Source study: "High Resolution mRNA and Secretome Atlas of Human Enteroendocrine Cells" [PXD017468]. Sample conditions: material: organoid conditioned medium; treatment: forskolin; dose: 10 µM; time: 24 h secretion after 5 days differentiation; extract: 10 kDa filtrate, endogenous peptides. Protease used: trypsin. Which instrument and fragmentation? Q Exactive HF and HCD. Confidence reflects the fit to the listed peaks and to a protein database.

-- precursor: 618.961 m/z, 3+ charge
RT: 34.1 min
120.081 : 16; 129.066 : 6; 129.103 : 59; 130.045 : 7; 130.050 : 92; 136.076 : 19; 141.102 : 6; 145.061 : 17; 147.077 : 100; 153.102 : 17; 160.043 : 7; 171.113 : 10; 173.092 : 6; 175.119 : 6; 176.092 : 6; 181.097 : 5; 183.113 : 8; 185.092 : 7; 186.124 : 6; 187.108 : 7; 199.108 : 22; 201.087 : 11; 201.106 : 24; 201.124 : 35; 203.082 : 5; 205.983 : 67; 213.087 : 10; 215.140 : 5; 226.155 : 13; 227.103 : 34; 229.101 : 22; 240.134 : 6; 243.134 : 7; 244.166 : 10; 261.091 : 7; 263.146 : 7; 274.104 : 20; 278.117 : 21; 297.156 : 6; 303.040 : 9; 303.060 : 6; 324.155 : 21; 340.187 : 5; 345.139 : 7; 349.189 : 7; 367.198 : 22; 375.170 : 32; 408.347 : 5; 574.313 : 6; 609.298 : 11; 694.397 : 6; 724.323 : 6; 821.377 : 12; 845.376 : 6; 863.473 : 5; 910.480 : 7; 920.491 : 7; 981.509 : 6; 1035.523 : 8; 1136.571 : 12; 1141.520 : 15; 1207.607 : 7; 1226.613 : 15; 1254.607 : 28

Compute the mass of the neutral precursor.
1853.861 Da, calculated as (m/z − 1.00728) × 3.

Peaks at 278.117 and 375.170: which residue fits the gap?
The separation is 97.053, consistent with proline (P) at residue mass 97.053.

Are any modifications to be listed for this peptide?
Modifications to report: none.

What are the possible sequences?
SGEATDGARPQALPEPMQ - very strong, 99%

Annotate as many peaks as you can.
y1-H2O	129.066
y1-NH3	130.050
b2	145.061
y1	147.077
y2-NH3	261.091
b3	274.104
y2	278.117
int PQA	297.156
int PEP	324.155
int LPE	340.187
b4	345.139
y3	375.170
b9	845.376
b12	1141.520
a13	1226.613
b13	1254.607

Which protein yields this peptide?
Chromogranin-A (CHGA, P10645), residues 142 to 159.